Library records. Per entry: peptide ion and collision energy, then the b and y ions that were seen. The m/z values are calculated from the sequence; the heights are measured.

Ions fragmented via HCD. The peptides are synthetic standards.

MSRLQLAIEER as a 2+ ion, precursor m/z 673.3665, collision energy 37
* 175.119 Th / 85 (y1)
* 219.080 Th / 7 (b2)
* 304.162 Th / 100 (y2)
* 308.665 Th / 2 (b5++)
* 309.166 Th / 2 (y5++)
* 365.207 Th / 5 (b6++)
* 375.181 Th / 15 (b3)
* 400.726 Th / 5 (b7++)
* 433.204 Th / 12 (y3)
* 488.265 Th / 6 (b4)
* 546.288 Th / 12 (y4)
* 564.330 Th / 5 (y9++)
* 607.846 Th / 4 (y10++)
* 616.324 Th / 12 (b5)
* 617.325 Th / 32 (y5)
* 729.408 Th / 14 (b6)
* 730.409 Th / 34 (y6)
* 800.445 Th / 38 (b7)
* 858.468 Th / 30 (y7)
* 913.529 Th / 19 (b8)
* 971.552 Th / 36 (y8)
* 1042.571 Th / 42 (b9)
* 1171.614 Th / 15 (b10)

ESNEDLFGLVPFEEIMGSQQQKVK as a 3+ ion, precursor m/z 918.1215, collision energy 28
* 147.113 Th / 6 (y1)
* 217.082 Th / 15 (b2)
* 331.125 Th / 8 (b3)
* 374.276 Th / 5 (y3)
* 460.167 Th / 11 (b4)
* 575.194 Th / 15 (b5)
* 688.278 Th / 12 (b6)
* 824.922 Th / 90 (y14++)
* 835.347 Th / 5 (b7)
* 874.456 Th / 33 (y15++)
* 902.505 Th / 14 (y8)
* 930.998 Th / 8 (y16++)
* 959.509 Th / 83 (y17++)
* 1033.043 Th / 66 (y18++)
* 1033.546 Th / 100 (y9)
* 1089.585 Th / 28 (y19++)
* 1147.099 Th / 16 (y20++)
* 1211.620 Th / 10 (y21++)
* 1275.673 Th / 7 (y11)
* 1648.836 Th / 25 (y14)

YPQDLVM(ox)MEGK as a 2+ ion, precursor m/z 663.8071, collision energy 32
* 147.113 Th / 7 (y1)
* 204.134 Th / 36 (y2)
* 261.123 Th / 16 (b2)
* 333.177 Th / 10 (y3)
* 389.182 Th / 7 (b3)
* 464.217 Th / 18 (y4)
* 504.209 Th / 11 (b4)
* 533.749 Th / 5 (y9++)
* 582.275 Th / 100 (y10++)
* 611.253 Th / 26 (y5)
* 617.293 Th / 5 (b5)
* 710.321 Th / 17 (y6)
* 716.361 Th / 6 (b6)
* 823.405 Th / 17 (y7)
* 863.397 Th / 4 (b7)
* 938.432 Th / 40 (y8)
* 1066.491 Th / 26 (y9)
* 1123.480 Th / 1 (b9)
* 1163.543 Th / 7 (y10)

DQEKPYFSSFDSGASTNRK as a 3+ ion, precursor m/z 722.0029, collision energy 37
* 147.113 Th / 24 (y1)
* 244.093 Th / 82 (b2)
* 303.172 Th / 13 (y5++)
* 303.214 Th / 5 (y2)
* 338.690 Th / 11 (y6++)
* 367.201 Th / 9 (y7++)
* 373.135 Th / 26 (b3)
* 410.717 Th / 19 (y8++)
* 417.257 Th / 13 (y3)
* 468.231 Th / 6 (y9++)
* 501.230 Th / 4 (b4)
* 518.305 Th / 17 (y4)
* 541.765 Th / 6 (y10++)
* 585.281 Th / 5 (y11++)
* 598.283 Th / 4 (b5)
* 605.337 Th / 68 (y5)
* 676.374 Th / 26 (y6)
* 702.331 Th / 8 (y13++)
* 733.395 Th / 74 (y7)
* 761.346 Th / 17 (b6)
* 780.336 Th / 5 (b14++)
* 783.863 Th / 5 (y14++)
* 820.427 Th / 100 (y8)
* 832.389 Th / 24 (y15++)
* 896.437 Th / 14 (y16++)
* 908.415 Th / 12 (b7)
* 935.454 Th / 72 (y9)
* 995.447 Th / 7 (b8)
* 1082.522 Th / 32 (y10)
* 1169.555 Th / 18 (y11)
* 1256.587 Th / 14 (y12)
* 1403.655 Th / 10 (y13)

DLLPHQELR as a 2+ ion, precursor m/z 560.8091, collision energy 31
* 175.119 Th / 5 (y1)
* 229.118 Th / 39 (b2)
* 288.203 Th / 4 (y2)
* 341.685 Th / 33 (y5++)
* 390.212 Th / 76 (y6++)
* 417.246 Th / 4 (y3)
* 446.754 Th / 10 (y7++)
* 503.296 Th / 1 (y8++)
* 545.304 Th / 19 (y4)
* 576.314 Th / 1 (b5)
* 682.363 Th / 13 (y5)
* 779.416 Th / 100 (y6)
* 833.415 Th / 1 (b7)
* 892.500 Th / 7 (y7)

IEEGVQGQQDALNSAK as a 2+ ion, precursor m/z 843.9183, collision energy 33
* 147.113 Th / 19 (y1)
* 218.150 Th / 16 (y2)
* 243.134 Th / 91 (b2)
* 305.182 Th / 29 (y3)
* 372.177 Th / 16 (b3)
* 419.225 Th / 50 (y4)
* 429.198 Th / 32 (b4)
* 528.266 Th / 17 (b5)
* 532.309 Th / 31 (y5)
* 580.289 Th / 7 (y11++)
* 603.346 Th / 40 (y6)
* 656.325 Th / 5 (b6)
* 718.373 Th / 32 (y7)
* 841.405 Th / 3 (b8)
* 846.432 Th / 33 (y8)
* 974.490 Th / 11 (y9)
* 1031.512 Th / 100 (y10)
* 1159.570 Th / 47 (y11)
* 1258.639 Th / 9 (y12)
* 1315.660 Th / 17 (y13)
* 1444.703 Th / 11 (y14)

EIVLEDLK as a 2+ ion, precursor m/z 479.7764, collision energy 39
* 147.113 Th / 47 (y1)
* 243.134 Th / 41 (b2)
* 260.197 Th / 100 (y2)
* 342.202 Th / 9 (b3)
* 375.224 Th / 42 (y3)
* 504.266 Th / 46 (y4)
* 617.350 Th / 70 (y5)
* 716.419 Th / 38 (y6)

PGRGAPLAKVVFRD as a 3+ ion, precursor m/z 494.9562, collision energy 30
* 134.045 Th / 10 (y1)
* 220.124 Th / 5 (b5++)
* 268.651 Th / 26 (b6++)
* 290.146 Th / 1 (y2)
* 318.179 Th / 2 (y5++)
* 325.193 Th / 14 (b7++)
* 360.711 Th / 11 (b8++)
* 382.227 Th / 23 (y6++)
* 417.745 Th / 8 (y7++)
* 424.759 Th / 24 (b9++)
* 437.214 Th / 23 (y3)
* 439.241 Th / 10 (b5)
* 474.287 Th / 35 (y8++)
* 474.293 Th / 35 (b10++)
* 523.827 Th / 6 (b11++)
* 536.283 Th / 81 (y4)
* 536.294 Th / 81 (b6)
* 635.351 Th / 100 (y5)
* 649.378 Th / 40 (b7)
* 720.415 Th / 78 (b8)
* 763.446 Th / 23 (y6)
* 834.483 Th / 18 (y7)
* 848.510 Th / 8 (b9)